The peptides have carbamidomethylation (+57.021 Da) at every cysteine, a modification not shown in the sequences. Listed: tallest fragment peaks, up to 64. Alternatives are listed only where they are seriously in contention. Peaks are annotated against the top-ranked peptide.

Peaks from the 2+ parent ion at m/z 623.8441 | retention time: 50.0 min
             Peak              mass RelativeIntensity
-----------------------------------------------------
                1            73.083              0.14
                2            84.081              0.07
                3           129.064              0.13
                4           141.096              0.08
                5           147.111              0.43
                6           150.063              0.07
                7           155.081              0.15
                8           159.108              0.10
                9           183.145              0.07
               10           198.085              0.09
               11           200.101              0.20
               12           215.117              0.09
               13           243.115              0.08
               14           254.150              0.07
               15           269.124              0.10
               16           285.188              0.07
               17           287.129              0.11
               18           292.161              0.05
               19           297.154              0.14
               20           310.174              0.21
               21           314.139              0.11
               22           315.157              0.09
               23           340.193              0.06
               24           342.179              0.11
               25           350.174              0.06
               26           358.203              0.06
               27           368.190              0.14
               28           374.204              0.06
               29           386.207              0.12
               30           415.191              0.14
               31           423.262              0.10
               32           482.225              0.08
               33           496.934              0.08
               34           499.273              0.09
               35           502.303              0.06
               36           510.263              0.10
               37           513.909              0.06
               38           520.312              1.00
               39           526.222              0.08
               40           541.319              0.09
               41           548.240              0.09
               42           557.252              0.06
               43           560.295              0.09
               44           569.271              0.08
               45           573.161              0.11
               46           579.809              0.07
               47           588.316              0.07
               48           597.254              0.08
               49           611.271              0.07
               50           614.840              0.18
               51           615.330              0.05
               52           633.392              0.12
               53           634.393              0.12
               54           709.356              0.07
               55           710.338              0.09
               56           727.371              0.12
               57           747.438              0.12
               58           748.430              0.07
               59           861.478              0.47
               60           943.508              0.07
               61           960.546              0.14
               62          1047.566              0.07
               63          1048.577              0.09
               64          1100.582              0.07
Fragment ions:
mz,ion
147.111,y1
310.174,y2
423.262,y3
520.312,y4
633.392,y5
747.438,y6
861.478,y7
960.546,y8
1047.566,y9
588.316,y11^2+
129.064,b2
200.101,b3
287.129,b4
386.207,b5
727.371,b8
1100.582,b11
292.161,y2-H2O
943.508,y8-NH3
579.809,y11-NH3^2+
269.124,b4-H2O
368.190,b5-H2O
482.225,b6-H2O
597.254,b7-NH3
709.356,b8-H2O
710.338,b8-NH3
358.203,a5
614.840,precursor-H2O^2+
615.330,precursor-NH3^2+
374.204,internal PLY
415.191,internal SVNN
84.081,immonium K-NH3
1048.577,y9 13C
Peptide call: AGASVNNIPLYK
ID confidence: 99%
Calculated monoisotopic mass: 1245.6717 Da
Share of listed intensity explained: 63%
Cleavages seen: 11 of 11
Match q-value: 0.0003
Protein match: phosphopyruvate hydratase (L484_003561, W9RDF9)
Protein positions: 126-137

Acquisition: Sample organism: Morus alba. Sample conditions: material: suspension culture cells; extract: total protein, phenol extraction, tryptic digest. The protein sample was treated with trypsin for digestion. Mass spectrometer: 6550 iFunnel Q-TOF LC/MS. Fragmentation method: CID.